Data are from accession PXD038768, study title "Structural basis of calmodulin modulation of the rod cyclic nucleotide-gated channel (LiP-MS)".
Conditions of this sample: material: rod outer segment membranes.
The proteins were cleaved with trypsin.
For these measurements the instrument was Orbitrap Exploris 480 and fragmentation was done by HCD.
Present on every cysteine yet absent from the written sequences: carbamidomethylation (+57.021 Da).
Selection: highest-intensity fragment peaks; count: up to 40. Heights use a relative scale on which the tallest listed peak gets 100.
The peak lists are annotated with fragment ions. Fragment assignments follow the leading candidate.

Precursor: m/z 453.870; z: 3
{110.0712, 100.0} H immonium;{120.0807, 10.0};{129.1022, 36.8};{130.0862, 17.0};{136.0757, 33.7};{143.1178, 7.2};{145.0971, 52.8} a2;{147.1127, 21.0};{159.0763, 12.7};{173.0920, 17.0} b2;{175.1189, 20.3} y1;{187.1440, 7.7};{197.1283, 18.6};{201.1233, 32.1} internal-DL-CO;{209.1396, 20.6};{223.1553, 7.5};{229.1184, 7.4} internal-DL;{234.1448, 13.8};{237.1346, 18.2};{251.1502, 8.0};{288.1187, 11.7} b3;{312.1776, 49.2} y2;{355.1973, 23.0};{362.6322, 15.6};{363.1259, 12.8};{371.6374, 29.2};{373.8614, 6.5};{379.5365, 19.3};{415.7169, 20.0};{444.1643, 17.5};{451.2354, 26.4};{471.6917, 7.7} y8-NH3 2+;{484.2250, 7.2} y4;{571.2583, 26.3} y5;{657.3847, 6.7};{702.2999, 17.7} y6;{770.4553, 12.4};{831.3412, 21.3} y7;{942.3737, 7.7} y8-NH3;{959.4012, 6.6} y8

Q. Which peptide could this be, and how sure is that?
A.
- TADLQEMSGDHR (99%)

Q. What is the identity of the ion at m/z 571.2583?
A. The ion y5 accounts for m/z 571.2583: the last 5 residues (SGDHR), charge 1+.

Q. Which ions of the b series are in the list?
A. b2 and b3.

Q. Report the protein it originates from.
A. Retinol-binding protein 3 (RBP3, P12661), residues 685 to 696.

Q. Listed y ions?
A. y1, y2, y4, y5, y6, y7 and y8.